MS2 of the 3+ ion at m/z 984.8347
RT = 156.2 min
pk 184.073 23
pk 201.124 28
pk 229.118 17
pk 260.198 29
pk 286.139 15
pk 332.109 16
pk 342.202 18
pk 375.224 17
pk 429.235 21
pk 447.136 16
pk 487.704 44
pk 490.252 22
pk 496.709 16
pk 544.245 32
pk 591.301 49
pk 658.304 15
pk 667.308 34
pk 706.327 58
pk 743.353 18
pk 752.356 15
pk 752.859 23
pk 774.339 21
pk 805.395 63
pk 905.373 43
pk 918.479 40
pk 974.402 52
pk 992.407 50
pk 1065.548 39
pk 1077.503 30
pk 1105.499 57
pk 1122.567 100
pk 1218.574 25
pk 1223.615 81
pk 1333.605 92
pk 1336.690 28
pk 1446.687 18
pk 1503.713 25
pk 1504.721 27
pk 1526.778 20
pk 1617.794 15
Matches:
1) NSERDATMSILDIGLLTGFIVDTDDLK	99%
Mods: none | Bonds covered: 19 of 26 | Observed mass: 2951.482 Da | Residues the ladder does not order: N1-T7, L26-K27
Peak identities: 184.073 b2-H2O, 201.124 internal SI, 229.118 internal LD, 260.198 y2, 286.139 internal DIG, 332.109 internal DTD, 342.202 internal ILD, 375.224 y3, 429.235 internal SILD, 447.136 internal DTDD, 487.704 b9-H2O++, 490.252 y4, 496.709 b9++, 544.245 b10-H2O++, 591.301 y5, 658.304 b12-H2O++, 667.308 b12++, 706.327 y6, 743.353 b14-H2O++, 752.356 b14++, 752.859 b14++ iso1, 774.339 b7, 805.395 y7, 905.373 b8, 918.479 y8, 974.402 b9-H2O, 992.407 b9, 1065.548 y9, 1077.503 a10, 1105.499 b10, 1122.567 y10, 1218.574 b11, 1223.615 y11, 1333.605 b12, 1336.690 y12, 1446.687 b13, 1503.713 b14, 1504.721 b14 iso1

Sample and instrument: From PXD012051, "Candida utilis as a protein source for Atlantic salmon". In terms of species, the sample is from Salmo salar. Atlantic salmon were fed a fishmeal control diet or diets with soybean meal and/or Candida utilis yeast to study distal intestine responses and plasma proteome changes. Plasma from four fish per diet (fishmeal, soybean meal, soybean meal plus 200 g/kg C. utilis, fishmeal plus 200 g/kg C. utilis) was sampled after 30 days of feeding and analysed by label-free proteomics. Experimental condition: material: blood plasma. The protease here was trypsin. Which instrument? Q Exactive.